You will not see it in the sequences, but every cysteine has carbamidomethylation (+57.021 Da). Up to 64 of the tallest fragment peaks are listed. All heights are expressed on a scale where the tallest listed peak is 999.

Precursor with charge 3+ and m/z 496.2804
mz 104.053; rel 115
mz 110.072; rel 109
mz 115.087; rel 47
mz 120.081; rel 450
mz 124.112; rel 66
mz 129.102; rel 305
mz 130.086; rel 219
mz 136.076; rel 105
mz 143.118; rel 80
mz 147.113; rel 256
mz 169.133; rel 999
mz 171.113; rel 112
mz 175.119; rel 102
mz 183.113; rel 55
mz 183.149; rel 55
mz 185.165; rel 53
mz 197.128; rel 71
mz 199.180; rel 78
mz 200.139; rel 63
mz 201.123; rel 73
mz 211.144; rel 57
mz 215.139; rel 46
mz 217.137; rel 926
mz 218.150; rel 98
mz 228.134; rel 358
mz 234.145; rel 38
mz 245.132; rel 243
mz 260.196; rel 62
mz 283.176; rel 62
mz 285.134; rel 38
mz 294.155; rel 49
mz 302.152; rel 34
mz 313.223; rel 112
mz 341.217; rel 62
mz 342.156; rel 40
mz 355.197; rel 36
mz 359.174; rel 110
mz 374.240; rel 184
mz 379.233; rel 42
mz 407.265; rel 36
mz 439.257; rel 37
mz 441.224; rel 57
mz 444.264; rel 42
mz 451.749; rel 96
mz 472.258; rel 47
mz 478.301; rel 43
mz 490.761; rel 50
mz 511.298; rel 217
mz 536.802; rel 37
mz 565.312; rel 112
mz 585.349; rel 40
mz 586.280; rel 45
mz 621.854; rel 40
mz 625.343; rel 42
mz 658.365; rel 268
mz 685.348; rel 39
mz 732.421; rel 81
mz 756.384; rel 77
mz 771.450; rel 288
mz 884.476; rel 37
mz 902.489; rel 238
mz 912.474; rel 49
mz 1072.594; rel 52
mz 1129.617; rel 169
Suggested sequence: LMIGGLMLFHGVAK
Posterior probability: 0.99
PTMs: none
Elemental formula: C69H115N17O15S2
Monoisotopic mass: 1485.8200 Da
Precursor error: -0.4 ppm
Intensity explained: 68%
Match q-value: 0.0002
Measured neutral mass: 1485.819 Da
Order not shown by the fragments: L1-M2, G11-V12
Assignments:
mz,ion
104.053,immonium M
110.072,immonium H
120.081,immonium F
129.102,y1-H2O
130.086,y1-NH3
143.118,internal IG-CO
147.113,y1
171.113,internal IG
200.139,y2-H2O
201.123,y2-NH3
217.137,a2
218.150,y2
228.134,internal IGG
245.132,b2
285.134,internal FH
294.155,internal HGV
302.152,internal MIG
341.217,internal IGGL
342.156,internal FHG
359.174,internal MIGG
374.240,y4
441.224,internal FHGV
444.264,a5
451.749,y8++
472.258,b5
511.298,y5
536.802,y10++
565.312,y11++
621.854,y12++
658.365,y6
771.450,y7
902.489,y8
1072.594,y10
1129.617,y11

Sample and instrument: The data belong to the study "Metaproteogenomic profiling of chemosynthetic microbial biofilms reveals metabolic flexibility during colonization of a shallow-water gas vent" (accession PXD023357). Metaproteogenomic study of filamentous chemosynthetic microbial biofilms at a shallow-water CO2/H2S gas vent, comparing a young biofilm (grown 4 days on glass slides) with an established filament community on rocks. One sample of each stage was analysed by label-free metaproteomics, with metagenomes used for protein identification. Experimental condition: organism: microbial mat metagenome (Epsilon- and Gammaproteobacteria); material: filamentous microbial biofilm; setting: shallow-water marine gas vent, about 3 m depth; extract: total protein, Laemmli buffer and urea, in-gel trypsin digest; method: label-free nanoLC-MS/MS, C18, Q Exactive HF, data-dependent acquisition. The digest was prepared with trypsin.